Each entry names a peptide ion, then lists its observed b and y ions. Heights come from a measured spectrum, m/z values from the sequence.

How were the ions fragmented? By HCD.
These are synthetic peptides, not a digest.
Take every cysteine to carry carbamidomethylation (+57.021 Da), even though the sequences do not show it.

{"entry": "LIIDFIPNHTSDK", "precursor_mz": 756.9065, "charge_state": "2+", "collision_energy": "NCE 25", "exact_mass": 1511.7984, "mz": [147.113,227.175,262.140,340.259,349.172,399.691,450.219,455.286,456.233,529.767,587.278,587.280,602.355,643.822,700.364,701.321,715.439,798.374,911.458,1058.526,1063.594,1164.641,1173.553,1251.673,1286.638,1366.700], "y": [31,381,11,44,26,13,36,103,8,39,96,96,304,493,69,24,109,999,206,165,14,16,301,7,320,14], "assignment": ["y1","b2","y2","b3","y3","y7^2+","y4","b4","y8^2+","y9^2+","y5","y10^2+","b5","y11^2+","y12^2+","y6","b6","y7","y8","y9","b9","b10","y10","b11","y11","b12"]}

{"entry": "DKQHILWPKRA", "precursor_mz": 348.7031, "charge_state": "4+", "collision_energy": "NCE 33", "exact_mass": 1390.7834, "mz": [236.156,244.129,246.156,255.127,295.189,307.836,311.669,329.195,340.875,368.211,372.188,374.251,383.561,385.737,426.259,442.279,461.251,471.304,509.247,510.809,622.331,657.383,735.415,770.467,883.551], "y": [242,36,128,35,10,3,29,158,71,17,33,273,10,95,13,55,7,999,106,25,22,158,14,60,10], "assignment": ["y4^2+","b2","y2","b4^2+","y7^3+","b7^3+","b5^2+","y5^2+","y8^3+","b6^2+","b3","y3","y9^3+","y6^2+","y10^3+","y7^2+","b7^2+","y4","b4","y8^2+","b5","y5","b6","y6","y7"]}

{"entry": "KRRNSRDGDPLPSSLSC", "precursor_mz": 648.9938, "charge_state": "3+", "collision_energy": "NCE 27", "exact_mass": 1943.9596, "mz": [179.048,221.156,266.081,379.165,399.744,457.257,466.197,485.768,543.282,648.350,650.281,696.876,740.392,783.908,840.450,860.418,883.966,1032.467,1085.556], "y": [265,8,275,23,25,275,13,21,999,172,213,18,12,31,193,325,46,53,10], "assignment": ["y1","b3^2+","y2","y3","b6^2+","b7^2+","y4","b8^2+","b9^2+","b11^2+","y6","b12^2+","b13^2+","b14^2+","b15^2+","y8","b16^2+","y10","b9"]}

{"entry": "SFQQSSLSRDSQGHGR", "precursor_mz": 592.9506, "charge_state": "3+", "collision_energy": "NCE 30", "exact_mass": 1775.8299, "mz": [235.108,363.166,500.239,556.781,600.297,641.311,643.813,707.843,771.872], "y": [210,54,138,50,242,37,925,865,999], "assignment": ["b2","b3","y9^2+","y10^2+","y11^2+","y6","y12^2+","y13^2+","y14^2+"]}

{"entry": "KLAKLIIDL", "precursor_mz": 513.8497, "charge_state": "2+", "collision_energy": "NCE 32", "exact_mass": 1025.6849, "mz": [132.102,247.129,313.223,334.247,390.789,441.318,448.302,554.402,667.487,780.571,785.513,895.598,898.597], "y": [705,999,244,229,184,234,402,377,716,600,490,311,298], "assignment": ["y1","y2","b3","b6^2+","b7^2+","b4","b8^2+","b5","b6","b7","y7","b8","y8"]}

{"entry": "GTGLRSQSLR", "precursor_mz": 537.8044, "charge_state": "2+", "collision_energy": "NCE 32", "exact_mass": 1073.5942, "mz": [159.076,175.119,216.098,288.203,329.182,373.717,375.235,430.259,450.749,458.770,485.283,503.294,509.294,572.315,590.326,700.374,787.406,900.490], "y": [168,999,39,78,46,53,103,29,66,89,159,100,52,93,498,128,288,612], "assignment": ["b2","y1","b3","y2","b4","y6^2+","y3","y7^2+","b9^2+","y8^2+","b5","y4","y9^2+","b6","y5","b7","b8","b9"]}

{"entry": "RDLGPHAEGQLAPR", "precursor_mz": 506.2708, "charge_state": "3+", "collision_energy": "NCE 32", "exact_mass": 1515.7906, "mz": [175.119,221.624,270.150,272.135,272.172,338.680,343.209,374.198,385.219,438.720,442.241,456.293,467.230,489.759,531.260,538.286,539.294,566.797,584.352,587.802,623.320,623.339,641.373,676.353,680.852,747.390,770.416,841.453,876.432,933.454,978.512,1061.512], "y": [54,10,10,98,98,999,135,324,26,290,615,180,105,34,208,32,313,32,100,80,101,101,580,111,25,11,530,620,8,11,77,7], "assignment": ["y1","b4^2+","b5^2+","b2","y2","b6^2+","y3","b7^2+","b3","b8^2+","b4","y4","b9^2+","y9^2+","b10^2+","y10^2+","b5","y11^2+","y5","b11^2+","b12^2+","y12^2+","y6","b6","y13^2+","b7","y7","y8","b8","b9","y9","b10"]}

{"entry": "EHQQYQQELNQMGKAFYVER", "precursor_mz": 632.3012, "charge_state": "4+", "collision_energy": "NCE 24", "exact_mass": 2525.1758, "mz": [175.119,267.109,343.648,357.184,395.167,403.230,407.678,410.210,471.707,485.261,523.226,536.228,550.781,566.293,614.305,614.811,671.832,686.289,713.362,728.374,784.399,792.896,814.348,856.925,907.418,920.954,942.406,969.515,1071.449,1298.576], "y": [62,77,165,67,62,125,272,85,180,71,355,237,191,231,375,198,812,308,135,640,205,999,143,906,113,78,94,79,120,65], "assignment": ["y1","b2","b5^2+","y5^2+","b3","y3","b6^2+","y10^3+","b7^2+","y8^2+","b4","b8^2+","y9^2+","y4","y15^3+","y10^2+","y11^2+","b5","y5","y12^2+","y6","y13^2+","b6","y14^2+","b15^2+","y15^2+","b7","y8","b8","b10"]}

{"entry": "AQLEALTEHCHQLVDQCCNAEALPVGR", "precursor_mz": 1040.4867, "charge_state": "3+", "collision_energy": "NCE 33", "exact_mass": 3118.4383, "mz": [175.119,200.103,232.140,313.187,428.262,442.230,513.267,541.346,612.383,709.828,741.425,766.370,812.462,873.417,926.505,1086.536,1246.567,1247.555,1374.625,1460.679,1489.652], "y": [170,960,168,196,999,91,85,166,312,204,260,144,212,72,240,242,243,250,244,92,309], "assignment": ["y1","b2","y2","b3","y4","b4","b5","y5","y6","b12^2+","y7","b13^2+","y8","b15^2+","y9","y10","y11","y21^2+","y12","y25^2+","y13"]}

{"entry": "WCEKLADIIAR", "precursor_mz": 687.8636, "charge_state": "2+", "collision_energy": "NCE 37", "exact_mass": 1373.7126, "mz": [175.119,246.156,347.117,359.240,450.287,472.324,476.160,587.351,594.824,604.255,658.388,717.339,771.472,788.376,899.567,903.403,1016.487,1028.610,1188.641], "y": [324,118,207,102,66,781,64,257,182,11,868,62,999,12,420,30,9,548,184], "assignment": ["y1","y2","b2","y3","y8^2+","y4","b3","y5","y10^2+","b4","y6","b5","y7","b6","y8","b7","b8","y9","y10"]}

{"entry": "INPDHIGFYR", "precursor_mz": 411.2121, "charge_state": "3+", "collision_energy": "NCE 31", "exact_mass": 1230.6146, "mz": [175.119,228.134,243.129,271.640,328.182,338.182,396.711,454.225,485.251,502.751,529.259,542.272,559.773,577.273,655.356,792.415,907.442,1004.495], "y": [126,99,6,2,7,78,329,91,82,161,2,999,27,12,464,262,103,4], "assignment": ["y1","b2","y3^2+","y4^2+","y5^2+","y2","y6^2+","y7^2+","y3","y8^2+","b9^2+","y4","y9^2+","b5","y5","y6","y7","y8"]}

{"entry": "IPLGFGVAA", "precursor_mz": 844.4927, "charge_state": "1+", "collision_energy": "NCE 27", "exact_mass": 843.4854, "mz": [161.092,260.160,317.182,324.228,381.250,464.250,521.272,528.318,585.340,634.356,684.408,731.409,755.445], "y": [13,14,20,53,141,77,145,322,276,59,999,523,643], "assignment": ["y2","y3","y4","b3","b4","y5","y6","b5","b6","y7","b7","y8","b8"]}

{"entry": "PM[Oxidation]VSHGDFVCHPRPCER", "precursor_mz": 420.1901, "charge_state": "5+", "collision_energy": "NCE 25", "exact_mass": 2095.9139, "mz": [175.119,245.095,272.138,284.631,317.824,370.655,407.703,431.196,444.189,453.213,476.233,491.556,493.724,510.563,556.248,556.249,561.245,585.260,605.782,679.316,986.440], "y": [85,50,40,100,43,110,999,39,160,109,286,63,45,183,295,295,74,70,104,37,43], "assignment": ["y1","b2","y6^3+","b5^2+","y7^3+","b7^2+","y6^2+","b4","b8^2+","y10^3+","y7^2+","y11^3+","b9^2+","y12^3+","y8^2+","y13^3+","y4","y14^3+","y9^2+","y10^2+","b9"]}

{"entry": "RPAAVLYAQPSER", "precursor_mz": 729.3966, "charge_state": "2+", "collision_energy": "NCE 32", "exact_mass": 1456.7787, "mz": [175.119,254.161,304.162,325.198,386.229,391.194,396.235,421.748,485.777,488.246,495.304,567.301,608.388,616.305,642.341,651.346,687.342,771.451,842.488,850.405,963.489,970.547,1062.558,1133.595,1154.632,1204.632,1283.674,1301.685], "y": [865,39,53,33,75,14,59,61,26,247,68,20,184,52,14,73,151,220,236,198,250,808,134,128,53,149,355,999], "assignment": ["y1","b2","y2","b3","b7^2+","y3","b4","b8^2+","b9^2+","y4","b5","y10^2+","b6","y5","b12^2+","y12^2+","y6","b7","b8","y7","y8","b9","y9","y10","b11","y11","b12","y12"]}